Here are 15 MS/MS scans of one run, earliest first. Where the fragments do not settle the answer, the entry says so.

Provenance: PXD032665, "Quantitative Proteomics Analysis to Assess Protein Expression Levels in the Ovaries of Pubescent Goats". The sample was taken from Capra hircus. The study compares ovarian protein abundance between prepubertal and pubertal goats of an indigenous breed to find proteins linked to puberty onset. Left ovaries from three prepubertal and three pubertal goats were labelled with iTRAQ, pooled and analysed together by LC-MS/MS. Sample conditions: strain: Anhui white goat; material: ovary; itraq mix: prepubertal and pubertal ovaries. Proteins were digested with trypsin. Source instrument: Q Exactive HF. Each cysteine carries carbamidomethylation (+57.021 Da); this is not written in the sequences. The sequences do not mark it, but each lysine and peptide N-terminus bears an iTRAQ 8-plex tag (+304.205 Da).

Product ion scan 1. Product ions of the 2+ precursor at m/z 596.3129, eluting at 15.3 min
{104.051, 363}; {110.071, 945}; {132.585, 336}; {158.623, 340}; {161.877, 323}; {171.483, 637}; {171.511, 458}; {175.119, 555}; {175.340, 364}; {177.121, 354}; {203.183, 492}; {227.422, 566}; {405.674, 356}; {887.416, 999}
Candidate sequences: no peptide assigned

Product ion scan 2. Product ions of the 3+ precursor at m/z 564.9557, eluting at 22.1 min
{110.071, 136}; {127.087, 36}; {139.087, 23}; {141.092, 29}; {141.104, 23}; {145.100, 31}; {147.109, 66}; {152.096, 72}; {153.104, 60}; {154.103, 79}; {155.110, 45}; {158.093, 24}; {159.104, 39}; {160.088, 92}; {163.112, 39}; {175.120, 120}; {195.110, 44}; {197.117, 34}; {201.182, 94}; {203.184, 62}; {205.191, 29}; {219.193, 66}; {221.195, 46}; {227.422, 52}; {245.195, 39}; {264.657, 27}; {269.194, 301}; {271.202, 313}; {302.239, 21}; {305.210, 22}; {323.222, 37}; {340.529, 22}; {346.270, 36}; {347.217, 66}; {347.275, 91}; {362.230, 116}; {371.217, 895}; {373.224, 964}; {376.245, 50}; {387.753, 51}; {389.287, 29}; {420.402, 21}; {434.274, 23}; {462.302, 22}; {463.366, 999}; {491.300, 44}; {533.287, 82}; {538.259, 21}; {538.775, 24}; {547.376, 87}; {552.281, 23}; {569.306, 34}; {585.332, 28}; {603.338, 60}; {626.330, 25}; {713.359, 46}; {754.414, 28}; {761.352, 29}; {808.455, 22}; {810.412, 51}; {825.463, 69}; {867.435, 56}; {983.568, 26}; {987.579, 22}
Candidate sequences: no confident match

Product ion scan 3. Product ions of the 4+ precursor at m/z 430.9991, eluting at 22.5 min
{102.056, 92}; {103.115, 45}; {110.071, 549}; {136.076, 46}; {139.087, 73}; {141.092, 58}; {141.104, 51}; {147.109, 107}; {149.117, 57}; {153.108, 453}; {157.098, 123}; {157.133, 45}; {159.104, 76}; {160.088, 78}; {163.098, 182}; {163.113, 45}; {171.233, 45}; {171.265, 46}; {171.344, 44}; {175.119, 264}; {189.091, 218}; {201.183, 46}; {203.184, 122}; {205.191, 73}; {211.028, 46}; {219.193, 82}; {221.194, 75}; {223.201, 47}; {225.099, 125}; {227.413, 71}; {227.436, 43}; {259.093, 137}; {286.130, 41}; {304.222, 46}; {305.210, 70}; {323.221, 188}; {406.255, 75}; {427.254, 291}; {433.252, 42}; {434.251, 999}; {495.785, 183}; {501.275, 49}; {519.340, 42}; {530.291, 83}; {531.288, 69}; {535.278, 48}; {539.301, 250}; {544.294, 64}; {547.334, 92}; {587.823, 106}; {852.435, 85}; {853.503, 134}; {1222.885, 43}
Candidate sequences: not identified

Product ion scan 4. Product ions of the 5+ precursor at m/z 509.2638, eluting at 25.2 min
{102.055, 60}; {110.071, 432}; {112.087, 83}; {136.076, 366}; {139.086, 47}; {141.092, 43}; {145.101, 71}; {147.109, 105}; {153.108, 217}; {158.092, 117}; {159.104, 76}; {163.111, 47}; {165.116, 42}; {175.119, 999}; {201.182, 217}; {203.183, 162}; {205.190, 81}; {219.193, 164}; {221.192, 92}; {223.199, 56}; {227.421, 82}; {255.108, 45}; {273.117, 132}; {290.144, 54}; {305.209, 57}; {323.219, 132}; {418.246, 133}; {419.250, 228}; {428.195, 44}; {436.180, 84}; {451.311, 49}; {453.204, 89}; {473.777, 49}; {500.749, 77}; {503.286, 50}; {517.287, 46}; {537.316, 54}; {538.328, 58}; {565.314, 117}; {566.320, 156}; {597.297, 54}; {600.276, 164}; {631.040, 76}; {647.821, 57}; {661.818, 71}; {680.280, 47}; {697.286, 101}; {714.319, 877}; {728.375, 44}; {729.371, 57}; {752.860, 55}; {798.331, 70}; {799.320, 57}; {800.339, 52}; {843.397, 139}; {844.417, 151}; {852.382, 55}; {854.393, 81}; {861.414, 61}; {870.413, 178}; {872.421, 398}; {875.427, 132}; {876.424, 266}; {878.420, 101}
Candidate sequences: no confident match

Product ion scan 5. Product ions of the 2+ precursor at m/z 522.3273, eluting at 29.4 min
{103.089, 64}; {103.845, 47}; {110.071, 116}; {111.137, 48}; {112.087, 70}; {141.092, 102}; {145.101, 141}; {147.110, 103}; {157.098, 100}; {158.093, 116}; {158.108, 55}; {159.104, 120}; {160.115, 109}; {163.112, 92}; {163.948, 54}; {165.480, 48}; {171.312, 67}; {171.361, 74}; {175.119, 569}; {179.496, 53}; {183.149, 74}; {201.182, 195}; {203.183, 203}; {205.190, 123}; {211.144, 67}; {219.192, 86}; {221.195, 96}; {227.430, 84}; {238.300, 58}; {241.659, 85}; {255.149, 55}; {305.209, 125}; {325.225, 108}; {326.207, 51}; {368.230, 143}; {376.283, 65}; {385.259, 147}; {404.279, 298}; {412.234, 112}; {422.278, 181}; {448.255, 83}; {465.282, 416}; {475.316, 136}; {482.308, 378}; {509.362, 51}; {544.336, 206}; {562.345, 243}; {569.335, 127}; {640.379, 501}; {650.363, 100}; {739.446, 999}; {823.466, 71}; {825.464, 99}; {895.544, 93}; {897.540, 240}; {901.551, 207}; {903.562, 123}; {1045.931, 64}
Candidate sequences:
1) VASPPIR [55%]
2) none of these [45%]
Interpreted peaks:
* 175.119 = y1
* 385.259 = y3
* 482.308 = y4
* 241.659 = y4^2+
* 569.335 = y5
* 640.379 = y6
* 404.279 = b1
* 475.316 = b2
* 562.345 = b3
* 158.093 = y1-NH3
* 368.230 = y3-NH3
* 465.282 = y4-NH3
* 544.336 = b3-H2O
* 376.283 = a1
* 112.087 = imm R-NH3

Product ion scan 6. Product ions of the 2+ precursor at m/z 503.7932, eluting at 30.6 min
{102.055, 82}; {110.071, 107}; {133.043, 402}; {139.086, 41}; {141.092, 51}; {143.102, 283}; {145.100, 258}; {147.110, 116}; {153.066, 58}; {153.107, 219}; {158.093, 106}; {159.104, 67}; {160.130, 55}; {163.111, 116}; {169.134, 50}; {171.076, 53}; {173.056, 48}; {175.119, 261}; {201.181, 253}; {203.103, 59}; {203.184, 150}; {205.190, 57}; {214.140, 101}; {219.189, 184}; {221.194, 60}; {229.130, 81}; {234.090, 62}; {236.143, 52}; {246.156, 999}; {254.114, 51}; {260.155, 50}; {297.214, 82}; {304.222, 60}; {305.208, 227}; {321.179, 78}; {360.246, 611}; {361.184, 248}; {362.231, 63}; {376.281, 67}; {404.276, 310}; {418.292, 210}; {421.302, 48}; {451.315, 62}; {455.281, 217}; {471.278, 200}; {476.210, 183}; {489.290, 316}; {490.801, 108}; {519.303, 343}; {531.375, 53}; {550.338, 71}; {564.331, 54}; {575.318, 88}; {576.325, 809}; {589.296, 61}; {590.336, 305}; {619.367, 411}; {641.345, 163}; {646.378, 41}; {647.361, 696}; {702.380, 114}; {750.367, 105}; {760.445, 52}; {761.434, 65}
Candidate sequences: unknown

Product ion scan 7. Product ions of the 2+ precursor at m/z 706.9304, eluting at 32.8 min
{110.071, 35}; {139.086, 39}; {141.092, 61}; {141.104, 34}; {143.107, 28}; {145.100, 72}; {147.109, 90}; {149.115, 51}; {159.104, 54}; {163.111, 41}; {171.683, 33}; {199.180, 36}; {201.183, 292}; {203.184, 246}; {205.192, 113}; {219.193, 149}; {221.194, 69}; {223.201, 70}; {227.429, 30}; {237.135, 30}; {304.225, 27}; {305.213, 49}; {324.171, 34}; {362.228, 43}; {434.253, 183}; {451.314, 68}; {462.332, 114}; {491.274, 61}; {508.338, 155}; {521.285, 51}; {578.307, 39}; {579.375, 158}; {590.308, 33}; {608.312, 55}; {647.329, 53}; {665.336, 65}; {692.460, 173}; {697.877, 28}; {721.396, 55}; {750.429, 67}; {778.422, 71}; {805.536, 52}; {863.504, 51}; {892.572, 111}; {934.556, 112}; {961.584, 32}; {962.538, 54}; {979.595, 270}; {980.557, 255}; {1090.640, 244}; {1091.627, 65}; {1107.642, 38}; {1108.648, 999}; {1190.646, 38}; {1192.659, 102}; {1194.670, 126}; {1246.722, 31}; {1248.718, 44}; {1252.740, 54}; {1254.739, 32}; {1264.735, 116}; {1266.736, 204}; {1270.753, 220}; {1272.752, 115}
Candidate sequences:
1) ESSLIQK [90%]
Molecular formula: C48[13C]14H109N15[15N]2O19
Bonds covered: 6 of 6
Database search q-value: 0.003
Interpreted peaks:
* 451.314 = y1
* 579.375 = y2
* 692.460 = y3
* 805.536 = y4
* 892.572 = y5
* 979.595 = y6
* 434.253 = b1
* 521.285 = b2
* 608.312 = b3
* 721.396 = b4
* 962.538 = b6
* 961.584 = y6-H2O
* 590.308 = b3-H2O
* 305.213 = whole tag

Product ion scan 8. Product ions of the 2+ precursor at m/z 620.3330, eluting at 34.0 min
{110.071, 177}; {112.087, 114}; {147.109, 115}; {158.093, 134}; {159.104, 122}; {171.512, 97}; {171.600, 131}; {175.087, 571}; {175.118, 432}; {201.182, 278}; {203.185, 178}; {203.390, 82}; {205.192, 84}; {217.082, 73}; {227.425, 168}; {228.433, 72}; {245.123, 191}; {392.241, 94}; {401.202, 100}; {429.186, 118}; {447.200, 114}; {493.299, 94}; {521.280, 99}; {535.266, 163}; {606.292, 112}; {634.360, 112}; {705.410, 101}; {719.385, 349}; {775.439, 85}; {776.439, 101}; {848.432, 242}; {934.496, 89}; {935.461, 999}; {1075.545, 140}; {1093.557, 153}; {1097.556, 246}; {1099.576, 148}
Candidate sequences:
1) SEISNMVR [60%]
2) none of these [40%]
Interpreted peaks:
* 175.118 = y1
* 606.292 = y5
* 719.385 = y6
* 848.432 = y7
* 392.241 = b1
* 521.280 = b2
* 634.360 = b3
* 158.093 = y1-NH3
* 493.299 = a2
* 112.087 = imm R-NH3

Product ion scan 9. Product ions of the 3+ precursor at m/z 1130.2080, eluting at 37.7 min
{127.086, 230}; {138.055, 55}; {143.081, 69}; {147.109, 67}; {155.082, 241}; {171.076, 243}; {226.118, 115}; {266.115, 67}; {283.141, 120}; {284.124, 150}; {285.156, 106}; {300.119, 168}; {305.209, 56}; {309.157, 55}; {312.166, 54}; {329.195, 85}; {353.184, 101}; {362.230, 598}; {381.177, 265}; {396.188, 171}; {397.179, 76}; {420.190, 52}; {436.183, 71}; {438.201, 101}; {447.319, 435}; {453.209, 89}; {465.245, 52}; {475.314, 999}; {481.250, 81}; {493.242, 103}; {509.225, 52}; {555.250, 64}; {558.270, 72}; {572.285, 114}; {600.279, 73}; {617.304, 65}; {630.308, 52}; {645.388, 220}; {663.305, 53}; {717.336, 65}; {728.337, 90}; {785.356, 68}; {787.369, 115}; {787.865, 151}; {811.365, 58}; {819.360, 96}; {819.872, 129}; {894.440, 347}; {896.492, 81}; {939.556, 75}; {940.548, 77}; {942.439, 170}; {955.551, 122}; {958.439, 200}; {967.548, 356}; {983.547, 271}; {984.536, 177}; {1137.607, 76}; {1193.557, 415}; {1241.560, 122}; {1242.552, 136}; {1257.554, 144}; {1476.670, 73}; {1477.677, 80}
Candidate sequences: no reliable match

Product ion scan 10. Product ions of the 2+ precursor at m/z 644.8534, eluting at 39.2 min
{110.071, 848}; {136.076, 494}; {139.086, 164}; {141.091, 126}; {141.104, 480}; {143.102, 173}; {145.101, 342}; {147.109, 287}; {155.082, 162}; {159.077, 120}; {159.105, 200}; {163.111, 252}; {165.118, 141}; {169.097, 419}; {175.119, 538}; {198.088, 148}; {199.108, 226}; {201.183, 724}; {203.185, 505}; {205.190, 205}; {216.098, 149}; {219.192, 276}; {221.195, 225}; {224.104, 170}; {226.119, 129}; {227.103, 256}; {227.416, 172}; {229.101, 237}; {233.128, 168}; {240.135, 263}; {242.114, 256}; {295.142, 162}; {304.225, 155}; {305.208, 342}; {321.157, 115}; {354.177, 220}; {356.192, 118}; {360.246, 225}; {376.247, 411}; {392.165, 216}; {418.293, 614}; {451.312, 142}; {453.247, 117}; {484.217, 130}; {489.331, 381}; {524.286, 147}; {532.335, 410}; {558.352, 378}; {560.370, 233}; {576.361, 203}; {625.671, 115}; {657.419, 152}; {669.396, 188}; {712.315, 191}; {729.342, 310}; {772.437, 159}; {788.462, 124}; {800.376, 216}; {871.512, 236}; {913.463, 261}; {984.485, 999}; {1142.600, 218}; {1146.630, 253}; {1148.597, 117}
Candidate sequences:
1) ALAPMYYR [85%]
2) none of these [15%]
Molecular formula: C53[13C]7H93N14[15N]O14S
Bonds covered: 6 of 7
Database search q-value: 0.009
Interpreted peaks:
* 175.119 = y1
* 729.342 = y5
* 800.376 = y6
* 913.463 = y7
* 376.247 = b1
* 489.331 = b2
* 560.370 = b3
* 657.419 = b4
* 788.462 = b5
* 321.157 = y2-NH3
* 484.217 = y3-NH3
* 712.315 = y5-NH3
* 392.165 = int. PMY
* 136.076 = imm Y

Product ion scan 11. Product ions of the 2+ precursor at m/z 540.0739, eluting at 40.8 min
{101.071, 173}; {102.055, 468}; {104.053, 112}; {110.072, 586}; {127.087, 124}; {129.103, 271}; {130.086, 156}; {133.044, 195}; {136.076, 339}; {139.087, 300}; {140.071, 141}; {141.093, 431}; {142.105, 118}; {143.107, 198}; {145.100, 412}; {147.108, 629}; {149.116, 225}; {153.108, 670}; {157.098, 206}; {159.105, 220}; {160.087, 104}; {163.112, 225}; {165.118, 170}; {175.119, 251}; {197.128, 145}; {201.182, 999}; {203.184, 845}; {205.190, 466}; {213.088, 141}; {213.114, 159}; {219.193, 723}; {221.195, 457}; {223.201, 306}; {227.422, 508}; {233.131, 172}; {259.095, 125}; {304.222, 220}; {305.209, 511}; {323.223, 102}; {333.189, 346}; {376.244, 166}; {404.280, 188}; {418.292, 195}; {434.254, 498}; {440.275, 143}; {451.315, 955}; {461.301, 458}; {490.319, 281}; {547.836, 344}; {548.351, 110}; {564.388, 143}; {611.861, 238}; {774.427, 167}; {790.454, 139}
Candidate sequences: none found

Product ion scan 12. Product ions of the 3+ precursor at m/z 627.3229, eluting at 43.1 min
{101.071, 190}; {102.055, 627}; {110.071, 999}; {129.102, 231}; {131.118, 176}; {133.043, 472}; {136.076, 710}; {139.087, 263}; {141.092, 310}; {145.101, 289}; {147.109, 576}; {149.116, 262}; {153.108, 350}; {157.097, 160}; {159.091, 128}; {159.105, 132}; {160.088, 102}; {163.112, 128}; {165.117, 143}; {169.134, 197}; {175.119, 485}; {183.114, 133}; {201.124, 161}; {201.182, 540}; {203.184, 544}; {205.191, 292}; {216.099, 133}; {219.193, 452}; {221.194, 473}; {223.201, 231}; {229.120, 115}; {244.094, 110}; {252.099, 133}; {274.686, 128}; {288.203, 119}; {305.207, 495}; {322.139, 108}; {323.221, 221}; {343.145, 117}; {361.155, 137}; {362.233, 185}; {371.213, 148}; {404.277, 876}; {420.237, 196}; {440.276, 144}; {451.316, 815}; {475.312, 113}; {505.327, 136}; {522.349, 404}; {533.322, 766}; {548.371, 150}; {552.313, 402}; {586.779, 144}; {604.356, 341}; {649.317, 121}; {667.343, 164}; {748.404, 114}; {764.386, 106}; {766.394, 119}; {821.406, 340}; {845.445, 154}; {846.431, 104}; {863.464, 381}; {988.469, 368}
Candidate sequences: none found

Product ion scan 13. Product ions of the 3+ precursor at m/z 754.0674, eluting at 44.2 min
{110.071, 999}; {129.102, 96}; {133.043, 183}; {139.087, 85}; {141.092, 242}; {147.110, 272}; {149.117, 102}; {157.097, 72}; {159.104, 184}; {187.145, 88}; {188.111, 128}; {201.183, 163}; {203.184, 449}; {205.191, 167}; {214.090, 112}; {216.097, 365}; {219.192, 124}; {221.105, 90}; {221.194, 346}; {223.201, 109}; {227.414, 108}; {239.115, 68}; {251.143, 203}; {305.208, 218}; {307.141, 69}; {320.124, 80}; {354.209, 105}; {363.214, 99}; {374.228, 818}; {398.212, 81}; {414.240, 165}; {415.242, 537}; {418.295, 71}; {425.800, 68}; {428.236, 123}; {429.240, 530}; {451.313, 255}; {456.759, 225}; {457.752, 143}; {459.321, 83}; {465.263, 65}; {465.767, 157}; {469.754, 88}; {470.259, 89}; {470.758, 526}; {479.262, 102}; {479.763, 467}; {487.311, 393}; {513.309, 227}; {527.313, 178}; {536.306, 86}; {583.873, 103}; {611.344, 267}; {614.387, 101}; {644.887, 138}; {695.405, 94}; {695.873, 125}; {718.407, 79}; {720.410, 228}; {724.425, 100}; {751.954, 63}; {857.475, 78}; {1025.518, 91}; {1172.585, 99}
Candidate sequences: unidentified

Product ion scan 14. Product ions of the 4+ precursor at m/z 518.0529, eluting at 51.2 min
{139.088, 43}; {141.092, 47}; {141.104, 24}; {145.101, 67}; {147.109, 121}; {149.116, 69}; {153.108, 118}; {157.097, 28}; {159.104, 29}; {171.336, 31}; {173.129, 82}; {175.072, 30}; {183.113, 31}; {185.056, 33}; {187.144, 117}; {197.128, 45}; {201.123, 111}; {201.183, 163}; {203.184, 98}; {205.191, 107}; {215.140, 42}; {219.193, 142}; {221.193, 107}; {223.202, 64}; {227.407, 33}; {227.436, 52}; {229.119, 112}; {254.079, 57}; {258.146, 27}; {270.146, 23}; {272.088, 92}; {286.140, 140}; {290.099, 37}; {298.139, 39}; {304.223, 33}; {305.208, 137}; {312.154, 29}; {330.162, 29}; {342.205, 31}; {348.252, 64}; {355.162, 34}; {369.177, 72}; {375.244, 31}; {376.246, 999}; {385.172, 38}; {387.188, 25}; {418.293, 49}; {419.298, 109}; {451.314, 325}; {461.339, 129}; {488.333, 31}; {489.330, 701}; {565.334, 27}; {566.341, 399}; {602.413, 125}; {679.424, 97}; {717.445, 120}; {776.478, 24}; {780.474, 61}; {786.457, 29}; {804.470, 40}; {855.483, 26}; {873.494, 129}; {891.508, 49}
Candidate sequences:
1) AIIDSSIGDLTIDK [99%]
Molecular formula: C77[13C]14H157N21[15N]2O30
Bonds covered: 10 of 13
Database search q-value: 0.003
Interpreted peaks:
* 451.314 = y1
* 566.341 = y2
* 679.424 = y3
* 780.474 = y4
* 376.246 = b1
* 489.330 = b2
* 602.413 = b3
* 717.445 = b4
* 804.470 = b5
* 891.508 = b6
* 786.457 = b5-H2O
* 873.494 = b6-H2O
* 348.252 = a1
* 461.339 = a2
* 776.478 = a5
* 173.129 = int. SI-CO
* 175.072 = int. SS
* 183.113 = int. SI-H2O
* 201.123 = int. SI
* 229.119 = int. ID
* 312.154 = int. DLT-H2O
* 330.162 = int. DLT
* 387.188 = int. GDLT
* 305.208 = whole tag

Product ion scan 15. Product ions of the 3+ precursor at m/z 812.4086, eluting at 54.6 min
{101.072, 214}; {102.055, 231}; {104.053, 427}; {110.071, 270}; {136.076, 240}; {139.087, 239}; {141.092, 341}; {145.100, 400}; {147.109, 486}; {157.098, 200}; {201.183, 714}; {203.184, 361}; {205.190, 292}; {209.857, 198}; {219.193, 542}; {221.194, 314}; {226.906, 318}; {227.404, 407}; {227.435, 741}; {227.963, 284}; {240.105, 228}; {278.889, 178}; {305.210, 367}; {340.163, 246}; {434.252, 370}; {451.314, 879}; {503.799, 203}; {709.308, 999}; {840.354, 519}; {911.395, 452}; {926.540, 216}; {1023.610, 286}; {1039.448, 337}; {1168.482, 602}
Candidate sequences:
1) ECDMAQEMLPSFLQK [95%]
Molecular formula: C91[13C]14H171N25[15N]2O32S3
Bonds covered: 8 of 14
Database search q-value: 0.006
Interpreted peaks:
* 451.314 = y1
* 1023.610 = y6
* 434.252 = b1
* 709.308 = b3
* 840.354 = b4
* 911.395 = b5
* 1039.448 = b6
* 1168.482 = b7
* 503.799 = y6-NH3^2+
* 101.072 = imm Q
* 102.055 = imm E
* 104.053 = imm M
* 305.210 = whole tag